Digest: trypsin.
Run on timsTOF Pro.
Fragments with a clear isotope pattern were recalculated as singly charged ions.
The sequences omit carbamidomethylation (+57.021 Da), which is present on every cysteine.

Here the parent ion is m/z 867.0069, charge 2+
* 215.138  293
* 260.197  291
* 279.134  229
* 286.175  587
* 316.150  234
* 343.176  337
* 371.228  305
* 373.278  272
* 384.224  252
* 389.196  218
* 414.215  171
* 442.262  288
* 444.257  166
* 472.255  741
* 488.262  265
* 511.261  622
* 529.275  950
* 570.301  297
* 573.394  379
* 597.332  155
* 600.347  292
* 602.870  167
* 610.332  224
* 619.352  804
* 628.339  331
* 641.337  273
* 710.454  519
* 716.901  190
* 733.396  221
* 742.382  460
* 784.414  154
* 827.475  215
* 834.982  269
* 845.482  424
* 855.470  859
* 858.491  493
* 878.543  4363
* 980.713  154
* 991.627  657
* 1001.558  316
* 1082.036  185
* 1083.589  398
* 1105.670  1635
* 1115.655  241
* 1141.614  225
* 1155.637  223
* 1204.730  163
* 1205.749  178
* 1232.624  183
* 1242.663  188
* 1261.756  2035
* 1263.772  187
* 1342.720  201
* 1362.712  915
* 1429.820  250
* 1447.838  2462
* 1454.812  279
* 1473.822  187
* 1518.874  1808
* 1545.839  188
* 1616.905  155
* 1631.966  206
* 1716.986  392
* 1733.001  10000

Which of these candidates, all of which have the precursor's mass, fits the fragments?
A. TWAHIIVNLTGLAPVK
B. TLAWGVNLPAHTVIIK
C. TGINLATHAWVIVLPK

Pick B, TLAWGVNLPAHTVIIK. Looking at matched b and y ions, we get 1 for A, 21 for B and 1 for C.

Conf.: confident
Assigned peaks: 260.197 -> y2 +IK, 373.278 -> y3 +I, 573.394 -> y5 +TV, 710.454 -> y6 +H, 878.543 -> y8 +PA, 991.627 -> y9 +L, 1105.670 -> y10 +N, 1204.730 -> y11 +V, 602.870 -> y11^2+, 1261.756 -> y12 +G, 1447.838 -> y13 +W, 1518.874 -> y14 +A, 1631.966 -> y15 +L, 215.138 -> b2 +TL, 286.175 -> b3 +A, 472.255 -> b4 +W, 529.275 -> b5 +G, 628.339 -> b6 +V, 742.382 -> b7 +N, 855.470 -> b8 +L, 1473.822 -> b14, 1429.820 -> y13-H2O, 511.261 -> b5-H2O, 610.332 -> b6-H2O, 1342.720 -> b13-H2O, 444.257 -> a4, 600.347 -> a6, 827.475 -> a8, 858.491 -> parent-NH3^2+, 1733.001 -> parent, 343.176 -> int(WGV), 384.224 -> int(GVNL), 414.215 -> int(AWGV), 619.352 -> int(PAHTVI)